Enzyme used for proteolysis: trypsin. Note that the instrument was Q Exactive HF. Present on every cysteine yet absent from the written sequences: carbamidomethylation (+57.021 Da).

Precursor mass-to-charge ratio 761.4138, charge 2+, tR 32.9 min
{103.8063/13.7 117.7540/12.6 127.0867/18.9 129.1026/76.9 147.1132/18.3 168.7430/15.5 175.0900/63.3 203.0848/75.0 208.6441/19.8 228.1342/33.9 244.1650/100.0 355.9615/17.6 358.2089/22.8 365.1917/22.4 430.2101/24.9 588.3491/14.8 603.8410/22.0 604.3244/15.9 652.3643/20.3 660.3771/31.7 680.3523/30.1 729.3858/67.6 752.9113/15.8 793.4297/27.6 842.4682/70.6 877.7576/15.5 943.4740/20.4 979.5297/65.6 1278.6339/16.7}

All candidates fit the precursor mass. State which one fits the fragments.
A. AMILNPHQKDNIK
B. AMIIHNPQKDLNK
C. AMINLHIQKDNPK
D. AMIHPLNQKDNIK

Option C, AMINLHIQKDNPK. The number of matched b and y ions is 5 for A, 6 for B, 13 for C and 4 for D.

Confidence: 0.99
Annotated peaks:
y2	244.1650
y1-H2O	129.1026
b2	203.0848
y7	842.4682
y6	729.3858
y8	979.5297
a2	175.0900
int. IN	228.1342
y11 2+	660.3771
b6	680.3523
b7	793.4297
b4	430.2101
y3	358.2089
y6 2+	365.1917
y10 2+	603.8410
y1	147.1132
precursor-NH3 2+	752.9113